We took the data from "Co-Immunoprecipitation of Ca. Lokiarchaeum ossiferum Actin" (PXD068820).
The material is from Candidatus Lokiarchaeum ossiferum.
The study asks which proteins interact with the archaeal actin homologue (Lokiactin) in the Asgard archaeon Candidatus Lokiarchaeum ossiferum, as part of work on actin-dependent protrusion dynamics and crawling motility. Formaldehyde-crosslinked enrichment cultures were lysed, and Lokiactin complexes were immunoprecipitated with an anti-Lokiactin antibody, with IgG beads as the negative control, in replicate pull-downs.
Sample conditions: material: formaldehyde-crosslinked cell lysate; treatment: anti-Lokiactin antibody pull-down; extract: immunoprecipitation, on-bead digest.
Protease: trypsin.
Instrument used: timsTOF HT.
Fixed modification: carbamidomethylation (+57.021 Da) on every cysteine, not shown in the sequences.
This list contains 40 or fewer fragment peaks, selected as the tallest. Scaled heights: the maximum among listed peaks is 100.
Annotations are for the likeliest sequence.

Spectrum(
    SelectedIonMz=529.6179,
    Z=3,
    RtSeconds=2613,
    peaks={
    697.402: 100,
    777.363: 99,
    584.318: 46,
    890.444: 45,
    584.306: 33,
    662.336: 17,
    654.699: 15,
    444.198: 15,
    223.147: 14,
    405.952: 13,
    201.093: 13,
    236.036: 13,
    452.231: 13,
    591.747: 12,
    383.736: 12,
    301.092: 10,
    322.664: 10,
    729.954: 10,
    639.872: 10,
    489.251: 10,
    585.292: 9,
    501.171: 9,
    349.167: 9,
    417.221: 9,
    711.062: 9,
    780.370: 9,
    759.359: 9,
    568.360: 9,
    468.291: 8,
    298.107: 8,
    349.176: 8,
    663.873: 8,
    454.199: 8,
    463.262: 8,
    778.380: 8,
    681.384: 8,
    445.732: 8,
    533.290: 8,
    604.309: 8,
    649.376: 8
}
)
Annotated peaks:
ion	m/z
y6-H2O++	322.664
y3	349.167
y8++	445.732
b8++	463.262
y5	533.290
b5	584.318
y6	662.336
b6	697.402
y7-H2O	759.359
y7	777.363
y8	890.444
Possible identities:
1) IRANELIDEAISDK (confidence 0.90)
Modifications: none
Elemental formula: C67H115N19O25
Theoretical neutral mass: 1585.8312 Da
Mass error: +0.5 ppm
Explained intensity: 53%
Backbone bonds with an ion: 6 of 13
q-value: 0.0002
Source protein: B box-type domain-containing protein (NEF87_002238, A0ABY6HR17)
Protein positions: 190-203
Measured neutral mass: 1585.832 Da